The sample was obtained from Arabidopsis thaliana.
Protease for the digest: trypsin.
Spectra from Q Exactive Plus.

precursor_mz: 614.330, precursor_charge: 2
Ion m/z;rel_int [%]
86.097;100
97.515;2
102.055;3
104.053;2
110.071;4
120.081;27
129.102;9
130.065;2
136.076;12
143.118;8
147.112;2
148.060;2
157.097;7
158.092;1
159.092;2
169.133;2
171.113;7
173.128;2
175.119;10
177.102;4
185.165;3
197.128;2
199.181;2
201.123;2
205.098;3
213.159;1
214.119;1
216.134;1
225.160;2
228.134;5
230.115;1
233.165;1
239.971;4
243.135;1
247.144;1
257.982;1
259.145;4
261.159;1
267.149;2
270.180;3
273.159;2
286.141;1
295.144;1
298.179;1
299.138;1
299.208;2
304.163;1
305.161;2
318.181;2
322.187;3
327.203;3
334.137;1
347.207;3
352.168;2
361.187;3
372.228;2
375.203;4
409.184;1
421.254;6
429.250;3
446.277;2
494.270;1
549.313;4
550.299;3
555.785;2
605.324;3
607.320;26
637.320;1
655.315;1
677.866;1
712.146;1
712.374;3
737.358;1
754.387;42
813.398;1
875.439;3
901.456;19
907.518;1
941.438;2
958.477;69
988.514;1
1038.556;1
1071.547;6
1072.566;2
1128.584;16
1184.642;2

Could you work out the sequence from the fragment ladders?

The precursor m/z of 614.330 at charge 2+ translates to a neutral mass of 1226.645 Da.

y ions: C-terminus first, starting mass water plus a proton (19.018):
y1 175.119: +156.101 = R
y2 322.187: +147.068 = F
y3 421.254: +99.067 = V
y4 550.299: +129.045 = E
y5 607.320: +57.021 = G
y6 754.387: +147.067 = F
y7 901.456: +147.069 = F
y8 958.477: +57.021 = G
y10 1128.584: +170.107 = a gap, perhaps A + V, or G + L/I
Step from the last y ion to MH+: 99.07 = V

b ladder as read from the N-terminus, with a proton (1.007) as the base:
b ion 157.097: +156.090 = a gap, perhaps R, or G + V
b ion 270.180: +113.083 = L/I
b ion 327.203: +57.023 = G

Between the cleavages of b 157.097 and y 1128.584, by the precursor mass: 57.02 = G

Peptide: VGIGFFGEVFR | calculated mass: 1226.645 Da. Telling L from I takes more than these masses.

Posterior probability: 99%
Marked peaks: 86.097 [imm. L/I] | 102.055 [imm. E] | 120.081 [imm. F] | 129.102 [a2] | 143.118 [internal GI-CO] | 157.097 [b2] | 158.092 [y1-NH3] | 171.113 [internal GI] | 175.119 [y1] | 177.102 [internal GF-CO] | 205.098 [internal GF] | 228.134 [internal GIG] | 247.144 [internal VF] | 267.149 [internal FF-CO] | 270.180 [b3] | 286.141 [internal GEV] | 295.144 [internal FF] | 299.208 [a4] | 304.163 [y5²⁺] | 305.161 [y2-NH3] | 318.181 [internal IGF] | 322.187 [y2] | 327.203 [b4] | 334.137 [internal FGE] | 352.168 [internal GFF] | 375.203 [internal GIGF] | 409.184 [internal GFFG] | 421.254 [y3] | 550.299 [y4] | 555.785 [y10-H2O²⁺] | 605.324 [prec-H2O²⁺] | 607.320 [y5] | 737.358 [y6-NH3] | 754.387 [y6] | 901.456 [y7] | 958.477 [y8] | 1128.584 [y10]